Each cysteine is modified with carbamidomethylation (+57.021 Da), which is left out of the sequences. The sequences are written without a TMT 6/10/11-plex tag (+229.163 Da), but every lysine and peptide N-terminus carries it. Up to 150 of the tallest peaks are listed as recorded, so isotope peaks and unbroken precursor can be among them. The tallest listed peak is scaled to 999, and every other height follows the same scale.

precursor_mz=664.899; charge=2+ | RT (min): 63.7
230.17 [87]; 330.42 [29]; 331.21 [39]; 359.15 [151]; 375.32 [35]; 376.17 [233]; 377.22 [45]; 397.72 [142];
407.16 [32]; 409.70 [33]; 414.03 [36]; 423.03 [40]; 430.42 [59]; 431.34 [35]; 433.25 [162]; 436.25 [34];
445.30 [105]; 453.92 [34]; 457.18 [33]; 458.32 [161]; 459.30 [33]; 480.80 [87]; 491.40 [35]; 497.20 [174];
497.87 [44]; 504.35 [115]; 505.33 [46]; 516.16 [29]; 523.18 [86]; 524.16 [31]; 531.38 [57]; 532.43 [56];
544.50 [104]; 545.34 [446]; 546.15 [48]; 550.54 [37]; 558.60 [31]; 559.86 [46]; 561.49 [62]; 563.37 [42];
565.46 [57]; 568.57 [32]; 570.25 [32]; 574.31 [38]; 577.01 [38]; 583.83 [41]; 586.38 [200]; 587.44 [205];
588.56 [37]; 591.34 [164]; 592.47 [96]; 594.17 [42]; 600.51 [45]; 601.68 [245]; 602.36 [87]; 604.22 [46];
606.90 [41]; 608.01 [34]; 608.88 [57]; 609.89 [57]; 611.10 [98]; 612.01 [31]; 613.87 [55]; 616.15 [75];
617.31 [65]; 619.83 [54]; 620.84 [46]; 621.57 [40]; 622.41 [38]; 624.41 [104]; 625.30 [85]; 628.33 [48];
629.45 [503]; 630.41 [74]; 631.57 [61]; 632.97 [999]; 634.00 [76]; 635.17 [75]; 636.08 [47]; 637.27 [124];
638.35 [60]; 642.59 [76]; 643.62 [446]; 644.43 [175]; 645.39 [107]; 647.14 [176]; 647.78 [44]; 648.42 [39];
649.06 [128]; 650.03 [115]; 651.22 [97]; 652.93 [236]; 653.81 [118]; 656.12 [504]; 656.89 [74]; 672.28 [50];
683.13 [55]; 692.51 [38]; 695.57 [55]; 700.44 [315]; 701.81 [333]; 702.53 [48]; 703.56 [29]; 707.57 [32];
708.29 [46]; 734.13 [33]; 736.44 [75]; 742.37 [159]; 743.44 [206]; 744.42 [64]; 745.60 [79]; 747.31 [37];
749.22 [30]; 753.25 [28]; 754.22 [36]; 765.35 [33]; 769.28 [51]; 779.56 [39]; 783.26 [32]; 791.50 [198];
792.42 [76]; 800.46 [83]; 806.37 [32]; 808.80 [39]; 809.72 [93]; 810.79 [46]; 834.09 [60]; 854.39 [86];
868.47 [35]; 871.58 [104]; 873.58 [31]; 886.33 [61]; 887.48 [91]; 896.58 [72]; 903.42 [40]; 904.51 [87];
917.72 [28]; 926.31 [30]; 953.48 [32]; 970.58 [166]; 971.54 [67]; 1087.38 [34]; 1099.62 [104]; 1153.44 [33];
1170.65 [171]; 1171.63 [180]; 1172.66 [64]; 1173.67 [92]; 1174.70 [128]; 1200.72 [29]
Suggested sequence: EVQNPVGK
Probability correct: 99%
PTMs: only the fixed ones
Elemental formula: C53[13C]8H103N13[15N]2O17
From protein: Titin (Ttn, A2ASS6)
Location: 8547-8554
Measured neutral mass: 1327.783 Da
Peptide ends: one end was not made by the enzyme
Residues whose order the peaks leave open: P5-V6
Fragment annotation: a1 = 331.21; b1 = 359.15; y1 = 376.17; y1+i = 377.22; y2 = 433.25; b2 = 458.32; b2+i = 459.30; b3 = 586.38; y4 = 629.45; y4+i = 630.41; precursor-H2O²⁺ = 656.12; b4 = 700.44; y5 = 743.44; y5+i = 744.42; y6 = 871.58; b6 = 896.58; b7 = 953.48; y7 = 970.58; y7+i = 971.54

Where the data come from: This one is from Mus musculus. Digestion enzyme: trypsin. MS/MS on Orbitrap Fusion Lumos, fragmentation by CID. Fragment m/z values are accurate only to about 0.5.